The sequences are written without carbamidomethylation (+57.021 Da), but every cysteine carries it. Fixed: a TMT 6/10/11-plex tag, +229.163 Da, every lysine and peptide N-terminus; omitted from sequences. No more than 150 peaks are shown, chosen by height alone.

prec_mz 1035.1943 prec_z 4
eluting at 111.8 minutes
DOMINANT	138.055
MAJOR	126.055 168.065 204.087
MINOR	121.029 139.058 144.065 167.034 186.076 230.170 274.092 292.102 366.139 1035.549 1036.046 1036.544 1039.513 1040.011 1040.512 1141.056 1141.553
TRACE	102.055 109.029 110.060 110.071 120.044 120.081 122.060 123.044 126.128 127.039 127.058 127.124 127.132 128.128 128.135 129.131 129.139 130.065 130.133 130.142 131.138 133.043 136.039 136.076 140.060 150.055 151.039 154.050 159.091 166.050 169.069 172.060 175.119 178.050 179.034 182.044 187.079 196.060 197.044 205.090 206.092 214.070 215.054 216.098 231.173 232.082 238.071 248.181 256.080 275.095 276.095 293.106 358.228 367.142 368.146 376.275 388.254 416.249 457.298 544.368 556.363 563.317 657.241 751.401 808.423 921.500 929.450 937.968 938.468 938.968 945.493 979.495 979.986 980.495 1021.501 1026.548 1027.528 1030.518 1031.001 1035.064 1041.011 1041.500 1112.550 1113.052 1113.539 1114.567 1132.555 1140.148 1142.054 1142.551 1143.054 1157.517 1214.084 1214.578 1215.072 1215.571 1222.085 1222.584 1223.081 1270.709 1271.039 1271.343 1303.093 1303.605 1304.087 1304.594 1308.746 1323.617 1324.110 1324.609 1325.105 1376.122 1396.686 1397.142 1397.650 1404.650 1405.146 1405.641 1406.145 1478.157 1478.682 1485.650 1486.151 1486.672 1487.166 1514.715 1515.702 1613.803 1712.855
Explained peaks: none
What it could be: unknown

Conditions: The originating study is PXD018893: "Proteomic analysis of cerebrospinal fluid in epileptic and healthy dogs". Source organism: Canis lupus familiaris. The sample: material: cerebrospinal fluid. The protein sample was treated with trypsin for digestion. The mass spectrometer used for acquisition was Q Exactive Plus.